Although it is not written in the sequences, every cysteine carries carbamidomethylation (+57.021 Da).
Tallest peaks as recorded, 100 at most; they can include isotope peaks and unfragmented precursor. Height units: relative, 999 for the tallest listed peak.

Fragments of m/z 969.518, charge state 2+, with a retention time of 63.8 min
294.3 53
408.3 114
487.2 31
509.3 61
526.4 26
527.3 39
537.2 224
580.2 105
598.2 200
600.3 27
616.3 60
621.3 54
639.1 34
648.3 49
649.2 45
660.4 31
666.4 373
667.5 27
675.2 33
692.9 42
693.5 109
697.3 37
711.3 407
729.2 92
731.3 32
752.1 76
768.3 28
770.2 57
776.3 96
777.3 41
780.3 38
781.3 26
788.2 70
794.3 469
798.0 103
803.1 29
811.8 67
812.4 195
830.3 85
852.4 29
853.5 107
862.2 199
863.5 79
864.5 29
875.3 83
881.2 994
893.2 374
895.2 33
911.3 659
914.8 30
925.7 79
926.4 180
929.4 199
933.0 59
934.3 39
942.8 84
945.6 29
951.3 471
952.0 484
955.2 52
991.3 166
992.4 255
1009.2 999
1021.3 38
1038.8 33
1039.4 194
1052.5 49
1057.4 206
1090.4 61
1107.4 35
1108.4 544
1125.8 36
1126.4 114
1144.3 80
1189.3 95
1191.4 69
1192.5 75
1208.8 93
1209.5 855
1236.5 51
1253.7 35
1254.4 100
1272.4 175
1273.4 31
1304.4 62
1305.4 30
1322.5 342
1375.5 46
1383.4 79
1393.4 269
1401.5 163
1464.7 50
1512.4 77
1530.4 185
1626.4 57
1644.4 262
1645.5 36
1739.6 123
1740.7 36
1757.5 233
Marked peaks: y3 at 408.3; y4 at 537.2; y5 at 666.4; y6 at 794.3; y7 at 881.2; y8 at 1009.2; y9 at 1108.4; y10 at 1209.5; y11 at 1322.5; y12 at 1393.4; y12++ at 697.3; y13 at 1464.7; y15++ at 811.8; y16++ at 862.2; b7 at 616.3; b8 at 729.2; b9 at 830.3; b10 at 929.4; b11 at 1057.4; b12 at 1144.3; b13 at 1272.4; b14 at 1401.5; b15 at 1530.4; b16 at 1644.4; b17 at 1757.5; y5-H2O at 648.3; y6-H2O at 776.3; y8-H2O at 991.3; y8-NH3 at 992.4; y9-H2O at 1090.4; y10-H2O at 1191.4; y11-H2O at 1304.4; y12-H2O at 1375.5; y16-H2O++ at 853.5; b7-H2O at 598.2; b8-H2O at 711.3; b10-H2O at 911.3; b11-H2O at 1039.4; b12-H2O at 1126.4; b13-H2O at 1254.4; b14-H2O at 1383.4; b15-H2O at 1512.4; b16-H2O at 1626.4; b17-H2O at 1739.6; y5 M+1 at 667.5; b13 M+1 at 1273.4; b16 M+1 at 1645.5
Proposed sequence: TLTGTAALTVQSQEENLR[Label:13C(6)]
Match confidence: 99%
PTMs: a heavy SILAC label on R18 | Formula: C74[13C]6H138N24O31 | Intensity explained: 71% | Bond coverage: 15 of 17 | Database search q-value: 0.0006 | Source protein: Leukotriene A-4 hydrolase (Lta4h, P24527) | Location: 34-51 | Protein's organism: Mus musculus | Measured neutral mass: 1937.021 Da

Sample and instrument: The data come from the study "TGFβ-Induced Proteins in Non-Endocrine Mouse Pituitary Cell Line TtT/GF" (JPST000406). Sampled organism(s): Mus musculus. Enzymatic digestion was performed using trypsin. For these measurements the instrument was LTQ Orbitrap. Fragments were measured at unit resolution, so match them within 0.5 m/z.